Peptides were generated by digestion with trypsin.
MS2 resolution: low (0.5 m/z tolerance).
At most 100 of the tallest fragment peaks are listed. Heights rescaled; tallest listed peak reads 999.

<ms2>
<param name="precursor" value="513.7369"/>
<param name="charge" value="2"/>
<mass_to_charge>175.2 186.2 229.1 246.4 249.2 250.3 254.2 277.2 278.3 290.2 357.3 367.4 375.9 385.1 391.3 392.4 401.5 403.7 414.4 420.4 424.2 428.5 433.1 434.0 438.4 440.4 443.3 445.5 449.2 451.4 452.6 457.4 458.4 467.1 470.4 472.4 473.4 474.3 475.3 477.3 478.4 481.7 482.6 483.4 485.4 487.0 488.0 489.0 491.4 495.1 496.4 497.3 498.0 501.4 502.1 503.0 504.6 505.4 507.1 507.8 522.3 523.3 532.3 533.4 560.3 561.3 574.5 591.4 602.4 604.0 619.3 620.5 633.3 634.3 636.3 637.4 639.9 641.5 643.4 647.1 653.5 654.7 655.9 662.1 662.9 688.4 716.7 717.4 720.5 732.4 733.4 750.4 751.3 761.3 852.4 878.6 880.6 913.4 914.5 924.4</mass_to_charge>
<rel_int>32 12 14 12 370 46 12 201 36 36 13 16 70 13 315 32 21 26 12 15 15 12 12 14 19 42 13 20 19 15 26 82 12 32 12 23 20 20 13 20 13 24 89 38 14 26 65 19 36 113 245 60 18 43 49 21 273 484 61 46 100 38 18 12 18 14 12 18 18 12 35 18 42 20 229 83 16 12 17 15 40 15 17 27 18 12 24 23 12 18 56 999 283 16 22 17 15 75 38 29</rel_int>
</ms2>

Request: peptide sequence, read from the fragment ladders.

The precursor sits at m/z 513.7369 with charge 2+, so the neutral mass is 1025.459 Da.

y-ion ladder, read starting at the C-terminus, from H2O plus a proton (19.018):
y1 175.2: +156.2 = R
y2 290.2: +115.0 = D
y4 522.3: +232.1 = a gap that fits C + E, or M + T (order open)
y6 750.4: +228.1 = a gap that fits D + L/I, or E + V, or M + P, or N + N (order open)
y7 913.4: +163.0 = Y
From the final y ion to the whole peptide (MH+): 113.1 = L/I

b fragments, read from the N-terminus, starting with one proton (1.007):
b2 277.2: +276.2 = a gap that fits E + F, or E + M(+15.99), or L/I + Y (order open)
b? 852.4: +575.2 = a gap (residues unknown)
How far from the last b ion to MH+ minus water? 156.1 = R

What the steps support is LY<228.1><232.1>DR; they leave the rest open. L stands for leucine or isoleucine, which have the same mass.

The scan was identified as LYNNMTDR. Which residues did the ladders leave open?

NN weighs 228.086, for the gap of 228.1.
MT weighs 232.088, for the gap of 232.1.
Calculated mass 1025.460 Da; observed 1025.459 Da.

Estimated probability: 99%
Ions assigned:
175.2 → y1
290.2 → y2
522.3 → y4
750.4 → y6
913.4 → y7
457.4 → y7 2+
277.2 → b2
852.4 → b7
733.4 → y6-NH3
249.2 → a2
391.3 → y3 or b3
636.3 → y5 or b5
504.6 → parent-H2O 2+
523.3 → y4 isotope
751.3 → y6 isotope
914.5 → y7 isotope